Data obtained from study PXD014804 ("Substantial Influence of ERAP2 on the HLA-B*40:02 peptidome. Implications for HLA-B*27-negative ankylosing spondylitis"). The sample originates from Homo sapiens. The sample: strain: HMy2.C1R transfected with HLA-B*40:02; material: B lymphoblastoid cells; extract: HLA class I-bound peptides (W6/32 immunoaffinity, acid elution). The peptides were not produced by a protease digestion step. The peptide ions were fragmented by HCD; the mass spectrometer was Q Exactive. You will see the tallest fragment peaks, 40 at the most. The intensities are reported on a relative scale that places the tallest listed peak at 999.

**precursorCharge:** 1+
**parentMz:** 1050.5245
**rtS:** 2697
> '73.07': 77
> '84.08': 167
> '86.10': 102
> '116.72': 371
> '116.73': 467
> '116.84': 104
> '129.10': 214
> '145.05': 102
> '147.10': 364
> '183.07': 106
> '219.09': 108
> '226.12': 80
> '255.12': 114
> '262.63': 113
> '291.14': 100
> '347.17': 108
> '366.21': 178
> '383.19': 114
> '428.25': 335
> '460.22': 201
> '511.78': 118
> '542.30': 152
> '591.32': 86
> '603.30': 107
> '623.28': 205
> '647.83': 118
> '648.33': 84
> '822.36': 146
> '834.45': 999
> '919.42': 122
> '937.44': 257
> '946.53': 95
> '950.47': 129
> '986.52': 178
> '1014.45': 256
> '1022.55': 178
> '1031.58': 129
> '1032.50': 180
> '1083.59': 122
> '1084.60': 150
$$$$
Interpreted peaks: y4 (428.25), y5 +Y (591.32), y7 +SR (834.45), b4 (460.22), b5 +Y (623.28), b8 +PQA (919.42), parent-H2O (1032.50), imm L/I (86.10)
Best match: SESRYPQAL (high)
Mods: none
Elemental formula: C45H71N13O16
Precursor mass error: +2.9 ppm
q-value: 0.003
Species: Homo sapiens
Neutral mass: 1049.517 Da
Order not fixed by the main ion series: S1-E2, S3-R4, P6-A8